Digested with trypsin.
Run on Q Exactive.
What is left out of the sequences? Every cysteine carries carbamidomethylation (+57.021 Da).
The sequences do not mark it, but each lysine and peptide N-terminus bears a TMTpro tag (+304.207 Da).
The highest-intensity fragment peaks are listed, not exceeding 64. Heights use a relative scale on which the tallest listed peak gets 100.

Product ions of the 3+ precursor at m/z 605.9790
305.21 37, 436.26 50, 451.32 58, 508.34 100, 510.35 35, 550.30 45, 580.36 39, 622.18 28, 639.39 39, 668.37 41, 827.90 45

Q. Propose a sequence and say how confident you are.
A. MNPNCARCGK (confidence 0.99)

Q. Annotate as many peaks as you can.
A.
tag ion	305.21
b1	436.26
y1	451.32
y2	508.34
b2	550.30
y3	668.37

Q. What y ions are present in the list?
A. y1, y2 and y3.

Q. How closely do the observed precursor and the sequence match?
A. The computed m/z is 605.9806; the error is therefore -2.6 ppm.

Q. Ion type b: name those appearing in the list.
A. b1 and b2.